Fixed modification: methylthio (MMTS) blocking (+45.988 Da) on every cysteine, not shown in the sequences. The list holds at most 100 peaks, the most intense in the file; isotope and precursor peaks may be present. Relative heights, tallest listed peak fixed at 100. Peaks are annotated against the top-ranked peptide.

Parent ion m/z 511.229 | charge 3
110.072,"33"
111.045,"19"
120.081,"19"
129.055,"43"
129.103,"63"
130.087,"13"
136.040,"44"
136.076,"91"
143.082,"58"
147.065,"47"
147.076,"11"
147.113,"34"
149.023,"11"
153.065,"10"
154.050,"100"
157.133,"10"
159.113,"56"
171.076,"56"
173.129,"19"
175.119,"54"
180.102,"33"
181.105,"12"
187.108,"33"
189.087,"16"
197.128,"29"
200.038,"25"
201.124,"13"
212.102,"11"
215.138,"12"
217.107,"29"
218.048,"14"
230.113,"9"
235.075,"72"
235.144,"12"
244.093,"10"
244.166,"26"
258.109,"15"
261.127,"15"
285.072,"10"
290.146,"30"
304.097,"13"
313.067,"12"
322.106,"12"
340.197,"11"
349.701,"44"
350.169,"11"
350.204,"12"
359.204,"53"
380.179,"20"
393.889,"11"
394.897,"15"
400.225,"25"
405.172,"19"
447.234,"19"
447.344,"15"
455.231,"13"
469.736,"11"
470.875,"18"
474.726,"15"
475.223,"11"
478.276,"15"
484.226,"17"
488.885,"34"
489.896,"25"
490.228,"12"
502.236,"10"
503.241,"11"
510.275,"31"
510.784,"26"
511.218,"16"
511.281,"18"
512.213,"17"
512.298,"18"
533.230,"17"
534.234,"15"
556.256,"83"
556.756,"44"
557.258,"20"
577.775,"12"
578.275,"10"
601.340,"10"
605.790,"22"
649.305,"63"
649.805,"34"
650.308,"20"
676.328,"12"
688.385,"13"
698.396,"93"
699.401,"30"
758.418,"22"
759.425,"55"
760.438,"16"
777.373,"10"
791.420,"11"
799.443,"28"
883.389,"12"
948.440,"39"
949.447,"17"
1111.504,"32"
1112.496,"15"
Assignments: 175.119 -> y1 +R | 359.204 -> y3 +PS | 601.340 -> y5 +NK | 698.396 -> y6 +P | 349.701 -> y6++ | 799.443 -> y7 +T | 400.225 -> y7++ | 948.440 -> y8 +C | 474.726 -> y8++ | 1111.504 -> y9 +Y | 556.256 -> y9++ | 605.790 -> y10++ +V | 649.305 -> y11++ +S | 235.075 -> b2 +SM(+15.99) | 322.106 -> b3 +S | 171.076 -> b2-CH4SO | 258.109 -> b3-CH4SO | 304.097 -> b3-H2O | 489.896 -> p-CH4SO+++ | 340.197 -> int PNK | 350.169 -> int SVY | 136.076 -> immonium Y | 350.204 -> y6++ isotope | 475.223 -> y8++ isotope | 490.228 -> p-CH4SO+++ isotope | 556.756 -> y9++ isotope | 557.258 -> y9++ 2nd isotope | 649.805 -> y11++ isotope | 650.308 -> y11++ 2nd isotope | 699.401 -> y6 isotope | 949.447 -> y8 isotope
Assignment: SM(+15.99)SVYCTPNKPSR - confident, 99%
Calculated mass: 1530.6629 Da
Intensity explained: 41%
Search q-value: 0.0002
Protein match: Sarcoplasmic/endoplasmic reticulum calcium ATPase 2 (ATP2A2, P16615)
Protein's organism: Homo sapiens
Measured neutral mass: 1530.665 Da
Residues whose order the peaks leave open: S1-M2, N9-K10, P11-S12

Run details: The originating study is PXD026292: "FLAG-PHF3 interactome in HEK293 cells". Origin (species): Homo sapiens. The study identifies PHF3 as a reader of the phosphorylated RNA polymerase II C-terminal domain and a regulator of transcription and mRNA stability. This dataset maps the PHF3 interactome: FLAG-tagged PHF3 was transiently expressed in HEK293T cells and immunoprecipitated with anti-FLAG beads, with empty-vector immunoprecipitations as controls, across several independent experiments. Sample details: strain: HEK293T; material: cells (anti-FLAG immunoprecipitate); time: 48 h after transfection. Peptides were generated by digestion with trypsin. Instrument: Q Exactive; fragmentation: HCD.